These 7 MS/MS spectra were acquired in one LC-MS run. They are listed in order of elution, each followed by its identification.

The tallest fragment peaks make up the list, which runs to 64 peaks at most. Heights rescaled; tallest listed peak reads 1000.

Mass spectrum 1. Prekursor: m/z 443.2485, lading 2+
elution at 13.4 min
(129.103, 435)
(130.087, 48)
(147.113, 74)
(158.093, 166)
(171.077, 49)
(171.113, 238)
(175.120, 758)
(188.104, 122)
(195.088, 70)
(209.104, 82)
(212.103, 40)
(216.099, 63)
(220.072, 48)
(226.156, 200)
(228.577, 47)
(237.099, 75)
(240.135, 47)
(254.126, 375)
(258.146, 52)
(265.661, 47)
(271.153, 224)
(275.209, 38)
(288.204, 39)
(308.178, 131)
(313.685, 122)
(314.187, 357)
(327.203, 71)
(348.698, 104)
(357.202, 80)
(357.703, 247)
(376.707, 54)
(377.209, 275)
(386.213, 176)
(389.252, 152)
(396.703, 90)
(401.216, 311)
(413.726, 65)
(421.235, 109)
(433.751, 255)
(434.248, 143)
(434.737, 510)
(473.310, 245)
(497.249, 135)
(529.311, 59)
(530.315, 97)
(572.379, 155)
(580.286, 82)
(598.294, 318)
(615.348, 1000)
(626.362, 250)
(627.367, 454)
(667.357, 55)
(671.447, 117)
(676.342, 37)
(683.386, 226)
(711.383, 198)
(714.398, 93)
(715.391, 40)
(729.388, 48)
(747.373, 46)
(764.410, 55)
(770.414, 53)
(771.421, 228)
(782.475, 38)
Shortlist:
#1 NRPETIR (prob. 0.95)
Assignments: 158.093 y(1)-NH3, 175.120 y(1), 254.126 b(2)-NH3, 271.153 b(2), 288.204 y(2), 308.178 y(5)++, 389.252 y(3), 434.248 prec-H2O++, 434.737 prec-NH3++, 497.249 b(4), 580.286 b(5)-H2O, 598.294 b(5), 615.348 y(5), 683.386 a(6), 711.383 b(6)
Apparently also in the isolation window: LGSPKPER (2+), giving 171.113 b(2), 258.146 b(3), 401.216 y(3), 529.311 y(4), 626.362 y(5), 770.414 y(7)

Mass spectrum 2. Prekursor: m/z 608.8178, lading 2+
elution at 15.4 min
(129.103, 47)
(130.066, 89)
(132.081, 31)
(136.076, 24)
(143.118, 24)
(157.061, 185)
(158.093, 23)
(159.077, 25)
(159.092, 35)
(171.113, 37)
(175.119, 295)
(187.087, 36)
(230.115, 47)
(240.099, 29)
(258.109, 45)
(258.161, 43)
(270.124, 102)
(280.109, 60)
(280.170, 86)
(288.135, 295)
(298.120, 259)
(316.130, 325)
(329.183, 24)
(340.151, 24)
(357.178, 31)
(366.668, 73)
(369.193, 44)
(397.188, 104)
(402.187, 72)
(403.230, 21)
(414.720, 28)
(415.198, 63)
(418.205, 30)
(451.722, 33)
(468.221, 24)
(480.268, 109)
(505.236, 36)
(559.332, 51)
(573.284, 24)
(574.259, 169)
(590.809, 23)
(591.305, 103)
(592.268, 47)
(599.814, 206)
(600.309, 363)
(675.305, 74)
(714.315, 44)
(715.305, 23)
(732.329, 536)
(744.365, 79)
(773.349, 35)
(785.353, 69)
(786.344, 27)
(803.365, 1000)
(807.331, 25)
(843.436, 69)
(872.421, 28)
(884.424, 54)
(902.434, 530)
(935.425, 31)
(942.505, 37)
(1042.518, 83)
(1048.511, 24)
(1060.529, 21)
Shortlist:
#1 QEVVSDRVER (prob. 0.99)
Assignments: 158.093 y(1)-NH3, 175.119 y(1), 230.115 a(2), 240.099 b(2)-H2O, 258.109 b(2), 329.183 a(3), 340.151 b(3)-NH3, 357.178 b(3), 403.230 y(3), 480.268 y(8)++, 559.332 y(4), 599.814 prec-H2O++, 600.309 prec-NH3++, 744.365 y(6)-NH3, 843.436 y(7)-NH3, 942.505 y(8)-NH3, 1042.518 b(9)

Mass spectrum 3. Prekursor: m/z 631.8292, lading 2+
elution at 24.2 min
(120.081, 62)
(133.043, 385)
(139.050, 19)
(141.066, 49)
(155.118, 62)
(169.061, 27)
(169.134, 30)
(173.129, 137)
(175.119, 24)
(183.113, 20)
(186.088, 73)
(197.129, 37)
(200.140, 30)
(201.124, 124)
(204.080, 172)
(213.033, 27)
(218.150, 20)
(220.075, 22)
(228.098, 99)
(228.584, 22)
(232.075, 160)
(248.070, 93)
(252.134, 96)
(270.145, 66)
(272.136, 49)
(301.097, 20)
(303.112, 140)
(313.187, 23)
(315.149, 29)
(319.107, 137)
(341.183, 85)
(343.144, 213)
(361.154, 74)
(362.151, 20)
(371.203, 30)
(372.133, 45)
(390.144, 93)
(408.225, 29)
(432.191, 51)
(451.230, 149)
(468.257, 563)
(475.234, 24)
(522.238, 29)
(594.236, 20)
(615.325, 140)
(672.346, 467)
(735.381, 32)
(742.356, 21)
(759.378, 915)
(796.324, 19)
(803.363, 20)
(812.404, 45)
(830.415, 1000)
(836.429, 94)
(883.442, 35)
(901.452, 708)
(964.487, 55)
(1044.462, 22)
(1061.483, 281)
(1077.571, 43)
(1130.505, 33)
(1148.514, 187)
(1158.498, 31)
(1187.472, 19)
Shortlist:
#1 GQLQTMLQTSR (prob. 0.90)
Assignments: 169.061 b(2)-NH3, 175.119 y(1), 186.088 b(2), 735.381 y(6), 836.429 y(7), 883.442 b(8)-NH3, 964.487 y(8), 1077.571 y(9)

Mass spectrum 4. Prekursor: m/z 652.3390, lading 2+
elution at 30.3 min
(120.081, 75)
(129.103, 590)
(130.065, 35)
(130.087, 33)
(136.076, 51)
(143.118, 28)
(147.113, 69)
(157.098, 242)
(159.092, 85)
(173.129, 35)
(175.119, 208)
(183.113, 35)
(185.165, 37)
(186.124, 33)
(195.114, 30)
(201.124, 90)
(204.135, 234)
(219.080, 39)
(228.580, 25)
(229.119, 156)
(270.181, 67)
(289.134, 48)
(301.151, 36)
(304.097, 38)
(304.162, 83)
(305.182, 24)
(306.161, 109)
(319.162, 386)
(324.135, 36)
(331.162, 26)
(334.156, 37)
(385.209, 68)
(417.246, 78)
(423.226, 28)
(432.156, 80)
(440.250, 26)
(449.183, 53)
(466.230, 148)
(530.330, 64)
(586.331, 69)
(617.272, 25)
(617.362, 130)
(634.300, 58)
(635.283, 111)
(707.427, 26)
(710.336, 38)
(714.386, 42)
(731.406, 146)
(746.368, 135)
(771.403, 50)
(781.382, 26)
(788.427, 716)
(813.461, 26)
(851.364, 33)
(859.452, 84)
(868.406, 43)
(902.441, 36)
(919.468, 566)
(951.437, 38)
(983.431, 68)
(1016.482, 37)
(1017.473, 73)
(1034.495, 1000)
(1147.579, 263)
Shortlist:
#1 GVIDMGNSLIER (prob. 0.99)
Assignments: 129.103 a(2), 157.098 b(2), 173.129 int SL-CO, 175.119 y(1), 183.113 int SL-H2O, 201.124 int SL, 229.119 int ID, 270.181 b(3), 304.097 int DMG, 304.162 y(2), 385.209 b(4), 417.246 y(3), 530.330 y(4), 617.362 y(5), 731.406 y(6), 771.403 y(7)-NH3, 788.427 y(7), 902.441 y(8)-NH3, 919.468 y(8), 1016.482 y(9)-H2O, 1017.473 y(9)-NH3, 1034.495 y(9), 1147.579 y(10)

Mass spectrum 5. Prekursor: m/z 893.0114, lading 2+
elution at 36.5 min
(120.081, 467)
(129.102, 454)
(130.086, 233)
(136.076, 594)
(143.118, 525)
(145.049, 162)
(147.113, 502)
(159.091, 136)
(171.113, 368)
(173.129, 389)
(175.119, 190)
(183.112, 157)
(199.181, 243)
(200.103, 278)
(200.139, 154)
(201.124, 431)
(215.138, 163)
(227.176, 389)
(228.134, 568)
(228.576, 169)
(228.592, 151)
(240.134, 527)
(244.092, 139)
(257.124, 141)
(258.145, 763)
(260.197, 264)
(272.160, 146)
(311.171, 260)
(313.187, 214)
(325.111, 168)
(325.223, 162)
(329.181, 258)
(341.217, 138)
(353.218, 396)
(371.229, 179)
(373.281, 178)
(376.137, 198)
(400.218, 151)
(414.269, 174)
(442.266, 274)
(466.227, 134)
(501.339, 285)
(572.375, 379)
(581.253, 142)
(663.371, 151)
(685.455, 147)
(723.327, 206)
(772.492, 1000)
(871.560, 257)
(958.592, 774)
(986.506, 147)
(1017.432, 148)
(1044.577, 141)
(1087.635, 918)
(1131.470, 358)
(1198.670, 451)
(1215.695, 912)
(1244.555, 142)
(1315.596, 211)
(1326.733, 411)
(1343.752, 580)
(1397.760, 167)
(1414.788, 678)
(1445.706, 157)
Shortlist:
#1 GISLAQQESVSLAQIIK (prob. 0.99)
Assignments: 129.102 y(1)-H2O, 130.086 y(1)-NH3, 143.118 a(2), 147.113 y(1), 171.113 b(2), 173.129 int IS-CO, 183.112 int IS-H2O, 199.181 int II-CO, 200.103 int AQ, 201.124 int IS, 227.176 int II, 240.134 b(3)-H2O, 257.124 int QQ, 258.145 b(3), 260.197 y(2), 272.160 int SLA, 313.187 int LAQ, 353.218 b(4)-H2O, 371.229 b(4), 373.281 y(3), 400.218 int SLAQ, 414.269 a(5), 442.266 b(5), 501.339 y(4), 572.375 y(5), 663.371 y(12)-H2O++, 685.455 y(6), 772.492 y(7), 871.560 y(8), 958.592 y(9), 1087.635 y(10), 1198.670 y(11)-NH3, 1215.695 y(11), 1326.733 y(12)-NH3, 1343.752 y(12), 1397.760 y(13)-NH3, 1414.788 y(13)
Apparently also in the isolation window: LNLEAINYMAADGDFK (2+), giving 228.134 b(2), 341.217 b(3), 466.227 y(4), 581.253 y(5), 723.327 y(7), 1017.432 y(9), 1131.470 y(10), 1244.555 y(11), 1315.596 y(12)

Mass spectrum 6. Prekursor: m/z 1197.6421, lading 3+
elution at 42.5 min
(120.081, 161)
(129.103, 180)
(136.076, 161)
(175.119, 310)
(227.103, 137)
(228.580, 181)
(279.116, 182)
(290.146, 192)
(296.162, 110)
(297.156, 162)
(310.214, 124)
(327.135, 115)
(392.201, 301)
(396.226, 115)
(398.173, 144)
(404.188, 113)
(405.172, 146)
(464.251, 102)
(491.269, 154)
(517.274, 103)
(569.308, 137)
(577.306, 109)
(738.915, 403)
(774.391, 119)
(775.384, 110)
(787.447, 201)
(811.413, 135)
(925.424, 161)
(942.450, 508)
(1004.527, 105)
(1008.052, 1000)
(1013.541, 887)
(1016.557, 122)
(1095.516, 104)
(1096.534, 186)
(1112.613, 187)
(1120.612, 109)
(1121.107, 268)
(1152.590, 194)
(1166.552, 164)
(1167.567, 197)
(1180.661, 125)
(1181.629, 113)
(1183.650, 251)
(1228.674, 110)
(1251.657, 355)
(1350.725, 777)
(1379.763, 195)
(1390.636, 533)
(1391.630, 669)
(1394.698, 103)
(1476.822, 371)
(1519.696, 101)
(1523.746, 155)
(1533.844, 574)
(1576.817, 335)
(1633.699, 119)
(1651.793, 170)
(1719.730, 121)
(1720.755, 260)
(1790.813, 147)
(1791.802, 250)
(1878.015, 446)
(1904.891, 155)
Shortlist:
#1 HASVPATFMPIVVPEPPTSVGPPVAVPEPIGFPTR (prob. 0.90)
Assignments: 120.081 immonium F, 175.119 y(1), 227.103 int PE, 279.116 int FM, 296.162 int PPT, 310.214 int PIV, 577.306 y(5), 738.915 y(14)++, 787.447 y(7), 811.413 b(8), 942.450 b(9), 1008.052 y(20)++, 1013.541 y(9), 1112.613 y(10), 1121.107 y(22)++, 1152.590 b(11), 1183.650 y(11), 1251.657 b(12), 1350.725 b(13), 1379.763 y(13), 1476.822 y(14), 1533.844 y(15), 1576.817 b(15)

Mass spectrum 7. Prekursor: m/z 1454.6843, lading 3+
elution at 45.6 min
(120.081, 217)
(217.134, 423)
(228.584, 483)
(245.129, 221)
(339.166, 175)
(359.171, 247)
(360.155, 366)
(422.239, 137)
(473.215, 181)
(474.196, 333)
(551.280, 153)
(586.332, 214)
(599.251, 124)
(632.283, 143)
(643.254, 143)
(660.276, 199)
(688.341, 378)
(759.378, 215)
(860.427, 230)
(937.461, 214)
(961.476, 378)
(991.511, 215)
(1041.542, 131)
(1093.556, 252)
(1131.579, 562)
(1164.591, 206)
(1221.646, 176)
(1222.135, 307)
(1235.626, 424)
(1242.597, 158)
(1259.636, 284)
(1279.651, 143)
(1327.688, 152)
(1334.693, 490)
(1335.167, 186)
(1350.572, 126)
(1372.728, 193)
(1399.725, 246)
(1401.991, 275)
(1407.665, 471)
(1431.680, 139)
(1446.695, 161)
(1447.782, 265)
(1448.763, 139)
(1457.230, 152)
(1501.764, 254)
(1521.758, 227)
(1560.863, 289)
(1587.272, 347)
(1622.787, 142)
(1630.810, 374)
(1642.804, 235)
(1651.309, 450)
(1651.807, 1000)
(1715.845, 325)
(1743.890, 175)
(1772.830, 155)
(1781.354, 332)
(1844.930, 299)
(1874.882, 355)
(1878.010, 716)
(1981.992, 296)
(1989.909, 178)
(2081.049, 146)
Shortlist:
#1 AAPFNNWMEGAMEDLQDTFIVHTIEEIQGLTTAHEQFK (prob. 0.99)
Assignments: 120.081 immonium F, 217.134 int PF-CO, 245.129 int PF, 359.171 int PFN, 422.239 y(3), 473.215 int PFNN, 551.280 y(4), 688.341 y(5), 759.378 y(6), 860.427 y(7), 961.476 y(8), 991.511 y(17)++, 1131.579 y(10), 1221.646 y(21)++, 1242.597 y(11)-NH3, 1259.636 y(11), 1372.728 y(12), 1399.725 y(24)++, 1457.230 y(25)++, 1501.764 y(13), 1521.758 y(26)++, 1587.272 y(27)++, 1622.787 y(28)++, 1630.810 y(14), 1642.804 y(29)-NH3++, 1651.309 y(29)++, 1651.807 y(29)++ 13C, 1715.845 y(30)++, 1743.890 y(15), 1772.830 y(31)-NH3++, 1781.354 y(31)++, 1844.930 y(16), 1981.992 y(17), 2081.049 y(18)

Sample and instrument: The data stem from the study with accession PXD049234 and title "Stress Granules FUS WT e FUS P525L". In terms of species, the sample is from Homo sapiens. Conditions of this sample: material: stress granule immunoprecipitate; genotype: FUS P525L; treatment: anti-GFP pull-down (GFP-G3BP1); stress: sodium arsenite 0.5 mM. Digestion: trypsin. MS instrument: Orbitrap Exploris 480 | fragmentation: HCD.